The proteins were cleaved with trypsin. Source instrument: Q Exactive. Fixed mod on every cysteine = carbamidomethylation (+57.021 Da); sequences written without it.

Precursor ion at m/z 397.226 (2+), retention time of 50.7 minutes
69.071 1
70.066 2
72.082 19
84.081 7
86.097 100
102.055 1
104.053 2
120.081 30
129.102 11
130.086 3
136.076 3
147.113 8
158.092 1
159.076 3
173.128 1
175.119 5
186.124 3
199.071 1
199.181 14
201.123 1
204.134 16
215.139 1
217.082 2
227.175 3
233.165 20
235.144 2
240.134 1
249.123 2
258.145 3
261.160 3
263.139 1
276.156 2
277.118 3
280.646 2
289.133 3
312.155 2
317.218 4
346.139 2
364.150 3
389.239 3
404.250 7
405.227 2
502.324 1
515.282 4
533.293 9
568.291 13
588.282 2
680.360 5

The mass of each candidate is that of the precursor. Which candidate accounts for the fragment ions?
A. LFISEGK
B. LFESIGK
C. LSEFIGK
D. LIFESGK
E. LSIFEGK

B - LFESIGK.

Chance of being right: 0.99
What each peak is:
imm(K-NH3)	84.081
imm(L/I)	86.097
imm(E)	102.055
imm(F)	120.081
y(1)-H2O	129.102
y(1)-NH3	130.086
y(1)	147.113
internal SI-CO	173.128
y(2)-H2O	186.124
internal ES-H2O	199.071
internal SI	201.123
y(2)	204.134
internal ES	217.082
a(2)	233.165
internal FE-CO	249.123
y(5)-H2O++	258.145
b(2)	261.160
internal FE	277.118
y(3)	317.218
internal FES-H2O	346.139
internal FES	364.150
y(4)	404.250
y(5)-H2O	515.282
y(5)	533.293
y(6)	680.360